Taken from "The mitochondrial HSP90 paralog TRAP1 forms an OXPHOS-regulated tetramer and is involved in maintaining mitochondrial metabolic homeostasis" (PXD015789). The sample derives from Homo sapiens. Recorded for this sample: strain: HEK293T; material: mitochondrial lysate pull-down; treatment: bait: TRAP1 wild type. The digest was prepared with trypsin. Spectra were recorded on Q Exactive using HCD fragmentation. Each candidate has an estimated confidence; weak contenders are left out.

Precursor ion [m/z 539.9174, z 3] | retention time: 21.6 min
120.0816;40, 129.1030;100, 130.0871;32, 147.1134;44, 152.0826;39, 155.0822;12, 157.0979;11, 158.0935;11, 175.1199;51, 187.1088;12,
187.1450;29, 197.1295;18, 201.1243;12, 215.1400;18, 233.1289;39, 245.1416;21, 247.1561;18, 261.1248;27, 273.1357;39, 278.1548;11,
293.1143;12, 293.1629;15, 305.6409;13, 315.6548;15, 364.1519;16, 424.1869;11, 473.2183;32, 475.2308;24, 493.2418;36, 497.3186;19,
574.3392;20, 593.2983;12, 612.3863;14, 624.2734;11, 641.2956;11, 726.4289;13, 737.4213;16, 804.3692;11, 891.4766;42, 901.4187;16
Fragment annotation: {"147.1134": "y1 +K", "278.1548": "y2 +M", "641.2956": "y5 +YEA", "804.3692": "y6 +Y", "901.4187": "y7 +P", "293.1629": "b2 +(ac)-HL", "493.2418": "b4 +AE", "315.6548": "b5^2 +H", "129.1030": "y1-H2O", "130.0871": "y1-NH3", "261.1248": "y2-NH3", "624.2734": "y5-NH3", "475.2308": "b4-H2O", "152.0826": "a1", "364.1519": "YEA internal", "424.1869": "PYY internal"}
ID: (ac)-HLAEHSPYYEAMK
Confidence in the match: high
Other possibilities: none in contention
Modified residues: acetylation on the N-terminus
Monoisotopic mass: 1616.7293 Da
Intensity explained: 45%
Source protein: Heat shock protein 75 kDa, mitochondrial (TRAP1, Q12931)
Residues: 506-518